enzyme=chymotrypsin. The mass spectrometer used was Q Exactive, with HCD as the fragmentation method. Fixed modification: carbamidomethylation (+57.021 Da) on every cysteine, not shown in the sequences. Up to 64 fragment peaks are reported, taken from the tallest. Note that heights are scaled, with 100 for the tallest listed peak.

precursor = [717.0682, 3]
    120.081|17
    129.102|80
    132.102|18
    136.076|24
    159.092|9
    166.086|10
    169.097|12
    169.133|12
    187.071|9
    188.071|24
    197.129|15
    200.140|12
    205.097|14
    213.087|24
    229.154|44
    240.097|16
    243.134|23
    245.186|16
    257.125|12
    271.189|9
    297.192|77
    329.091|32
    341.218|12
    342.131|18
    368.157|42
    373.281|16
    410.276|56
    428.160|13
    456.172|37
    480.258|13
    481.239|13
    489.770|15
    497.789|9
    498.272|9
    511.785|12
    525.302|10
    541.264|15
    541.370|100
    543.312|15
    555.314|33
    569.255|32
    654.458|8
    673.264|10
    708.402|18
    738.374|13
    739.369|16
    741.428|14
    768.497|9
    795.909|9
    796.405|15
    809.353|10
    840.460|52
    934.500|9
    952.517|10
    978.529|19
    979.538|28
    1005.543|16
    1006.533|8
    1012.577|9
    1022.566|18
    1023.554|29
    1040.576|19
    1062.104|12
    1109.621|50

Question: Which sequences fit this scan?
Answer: QQQLKELTAPDENIPAKIL
Confidence: 99%
Alternatives: nothing close

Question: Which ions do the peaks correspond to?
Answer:
132.102 → y1
245.186 → y2
373.281 → y3
541.370 → y5
271.189 → y5++
654.458 → y6
768.497 → y7
1012.577 → y9
1109.621 → y10
555.314 → y10++
257.125 → b2
498.272 → b4
1040.576 → b9
497.789 → y9-H2O++
240.097 → b2-NH3
368.157 → b3-NH3
480.258 → b4-H2O
481.239 → b4-NH3
738.374 → b6-NH3
952.517 → b8-NH3
1022.566 → b9-H2O
1023.554 → b9-NH3
511.785 → b9-H2O++
739.369 → b13-H2O++
795.909 → b14-H2O++
796.405 → b14-NH3++
297.192 → int. PAK
342.131 → int. PDE
410.276 → int. IPAK
456.172 → int. PDEN
569.255 → int. PDENI

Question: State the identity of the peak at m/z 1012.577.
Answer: The identity of the m/z 1012.577 peak is y9: the last 9 residues (DENIPAKIL), charge 1+.

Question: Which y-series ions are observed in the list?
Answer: y1, y2, y3, y5, y6, y7, y9 and y10.

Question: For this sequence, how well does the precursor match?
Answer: The m/z should be 717.0670 in theory, so the error is +1.7 ppm.

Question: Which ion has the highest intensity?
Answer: Identity of m/z 541.370: y5 - the last 5 residues (PAKIL), charge 1+.